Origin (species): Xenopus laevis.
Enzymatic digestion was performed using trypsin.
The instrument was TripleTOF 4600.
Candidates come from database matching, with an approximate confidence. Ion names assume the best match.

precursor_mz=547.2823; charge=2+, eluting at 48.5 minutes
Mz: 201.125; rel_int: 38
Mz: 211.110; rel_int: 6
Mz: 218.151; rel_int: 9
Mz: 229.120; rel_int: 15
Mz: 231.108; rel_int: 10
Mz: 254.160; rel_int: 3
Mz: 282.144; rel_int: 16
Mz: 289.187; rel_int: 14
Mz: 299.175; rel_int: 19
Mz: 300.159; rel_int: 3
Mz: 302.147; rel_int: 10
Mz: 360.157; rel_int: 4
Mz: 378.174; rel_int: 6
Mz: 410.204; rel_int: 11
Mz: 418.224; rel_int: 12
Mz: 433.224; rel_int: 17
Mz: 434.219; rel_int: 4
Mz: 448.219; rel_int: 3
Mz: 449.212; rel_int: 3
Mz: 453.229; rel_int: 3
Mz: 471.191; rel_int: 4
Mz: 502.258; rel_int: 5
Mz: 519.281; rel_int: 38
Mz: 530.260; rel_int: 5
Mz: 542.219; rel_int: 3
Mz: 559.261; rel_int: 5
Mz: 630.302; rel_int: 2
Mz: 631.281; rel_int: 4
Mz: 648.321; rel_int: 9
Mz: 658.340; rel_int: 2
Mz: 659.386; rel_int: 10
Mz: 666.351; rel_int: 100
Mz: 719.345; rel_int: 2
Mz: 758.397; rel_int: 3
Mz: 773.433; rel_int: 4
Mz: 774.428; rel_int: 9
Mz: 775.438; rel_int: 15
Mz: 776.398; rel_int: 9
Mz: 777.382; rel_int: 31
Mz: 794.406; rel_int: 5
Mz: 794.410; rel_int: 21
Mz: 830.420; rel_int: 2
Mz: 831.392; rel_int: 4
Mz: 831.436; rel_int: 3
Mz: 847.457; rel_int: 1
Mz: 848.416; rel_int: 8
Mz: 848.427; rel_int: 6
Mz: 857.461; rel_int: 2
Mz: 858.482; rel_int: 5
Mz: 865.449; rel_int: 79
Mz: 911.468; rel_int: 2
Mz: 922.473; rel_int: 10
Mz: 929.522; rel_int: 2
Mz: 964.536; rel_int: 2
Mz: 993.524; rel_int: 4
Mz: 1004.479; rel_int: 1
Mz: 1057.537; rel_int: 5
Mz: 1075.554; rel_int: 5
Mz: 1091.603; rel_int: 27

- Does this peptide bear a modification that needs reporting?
  No, none to report.

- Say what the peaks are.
  218.151 → y2
289.187 → y3
418.224 → y4
519.281 → y5
666.351 → y6
794.406 → y7
865.449 → y8
433.224 → y8++
229.120 → b2
300.159 → b3
502.258 → y5-NH3
776.398 → y7-H2O
777.382 → y7-NH3
848.416 → y8-NH3
211.110 → b2-H2O
282.144 → b3-H2O
410.204 → b4-H2O
201.125 → a2
299.175 → internal VAQ
448.219 → internal AQFT

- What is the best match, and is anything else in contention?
  * EVAQFTEAAK | near certain, 99%

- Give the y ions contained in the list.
  y2, y3, y4, y5, y6, y7 and y8.

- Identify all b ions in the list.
  b2 and b3.

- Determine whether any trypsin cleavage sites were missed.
  No missed cleavages.

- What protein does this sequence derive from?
  NADH dehydrogenase [ubiquinone] 1 beta subcomplex subunit 10 (ndufb10.S, Q6GNS8), residues 128 to 137; it is shared, with other genes numbering 2.